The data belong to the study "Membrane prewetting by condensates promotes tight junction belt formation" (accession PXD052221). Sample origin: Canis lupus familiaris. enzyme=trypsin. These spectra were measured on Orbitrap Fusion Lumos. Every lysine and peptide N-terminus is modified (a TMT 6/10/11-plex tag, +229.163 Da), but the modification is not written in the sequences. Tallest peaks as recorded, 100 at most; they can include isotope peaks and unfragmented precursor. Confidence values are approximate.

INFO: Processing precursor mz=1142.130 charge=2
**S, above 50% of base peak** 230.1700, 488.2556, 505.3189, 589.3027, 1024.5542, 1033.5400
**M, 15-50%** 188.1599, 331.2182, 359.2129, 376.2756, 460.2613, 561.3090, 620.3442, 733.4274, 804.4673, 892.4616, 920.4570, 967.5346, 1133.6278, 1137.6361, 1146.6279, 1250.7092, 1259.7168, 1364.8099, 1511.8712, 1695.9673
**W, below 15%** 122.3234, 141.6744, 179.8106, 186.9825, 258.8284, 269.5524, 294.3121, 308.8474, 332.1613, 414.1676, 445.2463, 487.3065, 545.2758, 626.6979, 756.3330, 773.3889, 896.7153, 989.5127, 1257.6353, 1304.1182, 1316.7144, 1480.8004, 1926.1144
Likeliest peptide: EETPSFLLIGYALDEK
Conf.: confident, 99%
Chemical formula: C100[13C]8H169N19[15N]2O32 | Backbone bonds with an ion: 14 of 15 | Protein match: Desmoglein 3 (DSG2, A0A8C0SFV3) | Measured neutral mass: 2282.245 Da | Order not fixed by the main ion series: P4-S5
Interpreted peaks:
mz,ion
376.2756,y(1)
505.3189,y(2)
620.3442,y(3)
733.4274,y(4)
804.4673,y(5)
967.5346,y(6)
1024.5542,y(7)
1137.6361,y(8)
1250.7092,y(9)
359.2129,b(1)
488.2556,b(2)
589.3027,b(3)
773.3889,b(5)
920.4570,b(6)
1033.5400,b(7)
1146.6279,b(8)
1259.7168,b(9)
487.3065,y(2)-H2O
331.2182,a(1)
460.2613,a(2)
561.3090,a(3)
892.4616,a(6)
332.1613,PSF internal
445.2463,PSFL internal
230.1700,whole tag